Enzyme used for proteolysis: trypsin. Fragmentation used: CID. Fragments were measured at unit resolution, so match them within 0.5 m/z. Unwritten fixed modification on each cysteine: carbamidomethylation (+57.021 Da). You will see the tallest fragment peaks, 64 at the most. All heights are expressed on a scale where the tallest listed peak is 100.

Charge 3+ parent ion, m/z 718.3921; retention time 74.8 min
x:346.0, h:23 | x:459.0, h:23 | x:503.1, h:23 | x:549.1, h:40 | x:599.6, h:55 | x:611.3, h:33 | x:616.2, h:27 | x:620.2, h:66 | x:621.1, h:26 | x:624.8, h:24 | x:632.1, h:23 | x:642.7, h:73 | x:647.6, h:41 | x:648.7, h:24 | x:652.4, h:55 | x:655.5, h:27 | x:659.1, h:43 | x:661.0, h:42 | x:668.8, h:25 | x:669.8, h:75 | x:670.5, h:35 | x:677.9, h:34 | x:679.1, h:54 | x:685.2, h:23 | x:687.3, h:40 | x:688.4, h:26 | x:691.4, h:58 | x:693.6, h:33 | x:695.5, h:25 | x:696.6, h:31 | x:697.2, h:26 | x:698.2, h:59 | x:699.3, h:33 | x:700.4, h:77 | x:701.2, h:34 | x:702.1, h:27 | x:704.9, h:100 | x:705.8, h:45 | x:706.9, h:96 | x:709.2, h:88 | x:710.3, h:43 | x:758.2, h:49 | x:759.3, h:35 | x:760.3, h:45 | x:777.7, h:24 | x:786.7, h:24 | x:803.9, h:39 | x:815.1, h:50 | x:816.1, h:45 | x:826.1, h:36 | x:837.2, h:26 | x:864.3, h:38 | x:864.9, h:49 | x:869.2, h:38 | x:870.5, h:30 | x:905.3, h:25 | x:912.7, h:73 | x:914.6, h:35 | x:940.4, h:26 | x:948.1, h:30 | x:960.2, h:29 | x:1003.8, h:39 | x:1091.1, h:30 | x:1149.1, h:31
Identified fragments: y5 = 503.1, y6 +L = 616.2, y7 +A = 687.3, y8 +A = 758.2, y9 +G = 815.1, y14 2+ = 642.7, y15 2+ +Q = 706.9, y18 2+ +PFA = 864.3, b8 = 869.2, b12 2+ = 620.2, b13 2+ +V = 669.8, b14 2+ +G = 698.2, b17 2+ +AAL = 826.1, b21 2+ = 1003.8
Ranking:
1. QVVVPFAQPDSAVGAALEGAVK, near certain, 99%
Share of listed intensity explained: 27% | Bonds covered: 10 of 21 | Measured neutral mass: 2152.154 Da | Stretches of unproven order: Q1-V4, P5-A7, P9-A12, E18-V21